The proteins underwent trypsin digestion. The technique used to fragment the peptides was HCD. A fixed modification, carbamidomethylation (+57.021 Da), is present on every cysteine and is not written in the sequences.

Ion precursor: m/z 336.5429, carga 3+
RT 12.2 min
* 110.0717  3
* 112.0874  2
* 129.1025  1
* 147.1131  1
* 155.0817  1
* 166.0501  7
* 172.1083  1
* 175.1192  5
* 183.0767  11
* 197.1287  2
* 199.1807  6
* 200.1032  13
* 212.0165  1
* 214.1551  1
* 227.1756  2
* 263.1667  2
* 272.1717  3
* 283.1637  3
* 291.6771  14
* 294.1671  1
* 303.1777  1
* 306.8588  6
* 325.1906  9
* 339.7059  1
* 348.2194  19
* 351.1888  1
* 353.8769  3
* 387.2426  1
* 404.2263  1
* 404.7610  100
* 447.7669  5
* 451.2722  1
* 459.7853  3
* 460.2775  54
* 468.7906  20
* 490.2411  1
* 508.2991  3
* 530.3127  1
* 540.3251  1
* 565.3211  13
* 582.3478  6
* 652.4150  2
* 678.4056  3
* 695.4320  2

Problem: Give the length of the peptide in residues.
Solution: Residues: 9.

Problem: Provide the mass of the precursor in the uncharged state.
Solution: Neutral mass: 1006.607 Da; formula: (m/z − 1.00728) × 3.

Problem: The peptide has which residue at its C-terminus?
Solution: Arginine, i.e. R.

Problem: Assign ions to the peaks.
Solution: 404.7610 y7^2; 460.2775 y8-NH3^2; 468.7906 y8^2; 348.2194 y6^2; 291.6771 y5^2; 200.1032 b2; 565.3211 y5-NH3; 183.0767 b2-NH3; 199.1807 int. LL-CO; 582.3478 y5; 175.1192 y1; 678.4056 y6-NH3; 508.2991 y4-NH3; 272.1717 y2; 283.1637 y5-NH3^2; 227.1756 int. LL; 695.4320 y6; 112.0874 Imm-R-NH3; 263.1667 y4^2; 155.0817 int. GP; 339.7059 y6-NH3^2; 172.1083 a2

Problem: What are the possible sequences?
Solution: AQLLGPRPR 99%

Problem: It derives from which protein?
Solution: ATP-dependent DNA helicase PIF1 (PIF1, Q9H611), residues 137 to 145.